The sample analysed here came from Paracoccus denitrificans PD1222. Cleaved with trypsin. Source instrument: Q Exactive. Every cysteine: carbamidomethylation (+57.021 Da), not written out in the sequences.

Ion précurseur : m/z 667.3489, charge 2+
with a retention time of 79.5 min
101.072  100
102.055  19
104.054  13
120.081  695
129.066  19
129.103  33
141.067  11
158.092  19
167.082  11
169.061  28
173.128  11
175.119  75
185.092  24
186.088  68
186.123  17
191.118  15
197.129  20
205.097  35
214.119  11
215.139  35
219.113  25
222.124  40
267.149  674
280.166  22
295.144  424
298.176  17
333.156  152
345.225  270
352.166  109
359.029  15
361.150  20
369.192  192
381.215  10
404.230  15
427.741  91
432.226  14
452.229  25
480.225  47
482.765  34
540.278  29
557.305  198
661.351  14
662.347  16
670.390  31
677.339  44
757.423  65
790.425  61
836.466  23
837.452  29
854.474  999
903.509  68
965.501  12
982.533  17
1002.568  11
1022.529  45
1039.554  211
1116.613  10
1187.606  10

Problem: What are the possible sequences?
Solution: {"FFGQPSLPDGLR": "99%"}

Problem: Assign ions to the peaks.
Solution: 854.474 is y8+, 120.081 is imm. F, 267.149 is a2+, 295.144 is b2+, 345.225 is y3+, 1039.554 is y10+, 557.305 is y5+, 333.156 is int. FGQ, 352.166 is b3+, 101.072 is imm. Q, 427.741 is y8++, 175.119 is y1+, 186.088 is int. GQ, 757.423 is y7+, 480.225 is b4+, 1022.529 is y10-NH3+, 205.097 is int. FG, 482.765 is y9-H2O++, 670.390 is y6+, 540.278 is y5-NH3+, 837.452 is y8-NH3+, 452.229 is a4+, 185.092 is int. PS, 836.466 is y8-H2O+, 280.166 is int. PSL-H2O, 158.092 is y1-NH3+, 982.533 is y9+, 298.176 is int. PSL, 965.501 is y9-NH3+, 167.082 is int. PS-H2O

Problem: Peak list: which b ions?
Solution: b2, b3 and b4.

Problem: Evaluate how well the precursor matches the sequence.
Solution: A theoretical m/z of 667.3486 puts the error at +0.5 ppm.

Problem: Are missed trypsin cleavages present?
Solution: No site was missed.

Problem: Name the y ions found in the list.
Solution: y1, y3, y5, y6, y7, y8, y9 and y10.